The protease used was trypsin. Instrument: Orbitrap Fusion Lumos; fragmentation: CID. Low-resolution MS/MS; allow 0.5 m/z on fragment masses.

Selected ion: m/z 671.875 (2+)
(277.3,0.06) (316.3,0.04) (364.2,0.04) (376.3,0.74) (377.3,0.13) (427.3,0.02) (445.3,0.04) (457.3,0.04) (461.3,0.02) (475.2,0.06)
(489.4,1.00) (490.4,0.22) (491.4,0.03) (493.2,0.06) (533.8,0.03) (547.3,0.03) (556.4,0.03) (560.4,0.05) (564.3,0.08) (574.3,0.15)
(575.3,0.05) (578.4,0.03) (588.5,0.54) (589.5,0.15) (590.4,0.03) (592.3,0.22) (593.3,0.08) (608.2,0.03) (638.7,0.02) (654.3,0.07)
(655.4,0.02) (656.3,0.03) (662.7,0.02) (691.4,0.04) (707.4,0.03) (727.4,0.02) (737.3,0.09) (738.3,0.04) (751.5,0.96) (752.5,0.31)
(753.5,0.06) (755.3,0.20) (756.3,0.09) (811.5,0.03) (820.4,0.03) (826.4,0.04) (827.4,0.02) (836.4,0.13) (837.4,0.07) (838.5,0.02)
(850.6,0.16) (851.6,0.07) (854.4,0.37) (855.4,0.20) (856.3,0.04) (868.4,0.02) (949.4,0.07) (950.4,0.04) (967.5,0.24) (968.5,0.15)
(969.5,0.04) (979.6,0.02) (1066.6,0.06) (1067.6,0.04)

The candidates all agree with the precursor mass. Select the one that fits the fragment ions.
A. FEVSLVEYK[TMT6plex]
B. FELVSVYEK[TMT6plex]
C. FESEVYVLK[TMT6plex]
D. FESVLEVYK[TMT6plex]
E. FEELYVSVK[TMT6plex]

The answer is C.

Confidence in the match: very high
Peak assignments: b2 277.3, b3 364.2, y1 376.3, y1 isotope 377.3, b4-H2O 475.2, y2 489.4, y2 isotope 490.4, b4 493.2, y7++ 533.8, a5 564.3, b5-H2O 574.3, b5-H2O isotope 575.3, y3 588.5, y3 isotope 589.5, b5 592.3, b5 isotope 593.3, a6 727.4, b6-H2O 737.3, b6-H2O isotope 738.3, y4 751.5, y4 isotope 752.5, b6 755.3, b6 isotope 756.3, b7-H2O 836.4, b7-H2O isotope 837.4, y5 850.6, y5 isotope 851.6, b7 854.4, b7 isotope 855.4, b8-H2O 949.4, b8-H2O isotope 950.4, b8 967.5, b8 isotope 968.5, y6 979.6, y7 1066.6, y7 isotope 1067.6